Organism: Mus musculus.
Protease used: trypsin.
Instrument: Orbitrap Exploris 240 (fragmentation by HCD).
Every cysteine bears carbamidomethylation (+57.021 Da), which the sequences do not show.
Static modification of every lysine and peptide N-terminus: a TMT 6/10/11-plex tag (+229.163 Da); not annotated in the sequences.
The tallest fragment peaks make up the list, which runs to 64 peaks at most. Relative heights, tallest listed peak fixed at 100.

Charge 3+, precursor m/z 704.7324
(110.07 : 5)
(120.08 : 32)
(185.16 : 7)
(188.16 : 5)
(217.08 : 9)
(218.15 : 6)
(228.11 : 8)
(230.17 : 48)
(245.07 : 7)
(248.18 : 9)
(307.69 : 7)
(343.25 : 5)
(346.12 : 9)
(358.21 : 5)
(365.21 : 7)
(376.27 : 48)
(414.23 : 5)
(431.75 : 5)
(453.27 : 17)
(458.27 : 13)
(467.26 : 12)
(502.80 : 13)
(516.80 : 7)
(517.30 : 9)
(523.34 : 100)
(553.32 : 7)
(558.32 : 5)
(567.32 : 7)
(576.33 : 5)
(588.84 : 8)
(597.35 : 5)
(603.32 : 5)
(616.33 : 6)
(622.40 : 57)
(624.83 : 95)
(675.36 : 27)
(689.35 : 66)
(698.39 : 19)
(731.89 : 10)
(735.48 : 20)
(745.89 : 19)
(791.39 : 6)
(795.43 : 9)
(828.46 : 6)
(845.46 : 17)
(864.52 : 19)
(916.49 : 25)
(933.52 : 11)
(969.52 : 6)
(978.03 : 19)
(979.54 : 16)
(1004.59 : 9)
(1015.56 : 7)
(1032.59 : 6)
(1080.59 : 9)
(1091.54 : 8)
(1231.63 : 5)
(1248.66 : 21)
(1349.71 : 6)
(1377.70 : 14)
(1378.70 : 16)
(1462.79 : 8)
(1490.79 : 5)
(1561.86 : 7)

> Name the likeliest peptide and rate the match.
{"LDRTFAVTDELVFK": "99%"}

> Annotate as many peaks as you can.
120.08 -> immonium F | 217.08 -> int(TD) | 230.17 -> whole tag | 245.07 -> int(DE) | 307.69 -> b3^2 | 343.25 -> b1 | 346.12 -> int(TDE) | 358.21 -> b4^2 | 376.27 -> y1 | 431.75 -> b5^2 | 458.27 -> b2 | 467.26 -> b6^2 | 516.80 -> b7^2 | 517.30 -> b7^2 13C | 523.34 -> y2 | 558.32 -> b8-18^2 | 567.32 -> b8^2 | 597.35 -> b3-17 | 622.40 -> y3 | 624.83 -> b9^2 | 689.35 -> b10^2 | 698.39 -> b4-17 | 735.48 -> y4 | 745.89 -> b11^2 | 795.43 -> b12^2 | 845.46 -> b5-17 | 864.52 -> y5 | 916.49 -> b6-17 | 933.52 -> b6 | 1004.59 -> a7 | 1015.56 -> b7-17 | 1032.59 -> b7 | 1080.59 -> y7 | 1231.63 -> b9-17 | 1248.66 -> b9 | 1349.71 -> a10 | 1377.70 -> b10 | 1378.70 -> b10 13C | 1462.79 -> a11 | 1490.79 -> b11

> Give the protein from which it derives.
Coiled-coil domain-containing protein 22 (Ccdc22, Q9JIG7), residues 532 to 545.

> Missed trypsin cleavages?
1 in total, after R3.

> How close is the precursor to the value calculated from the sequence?
Compared with the calculated m/z (704.7417), the error amounts to -13.2 ppm.

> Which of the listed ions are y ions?
y1, y2, y3, y4, y5 and y7.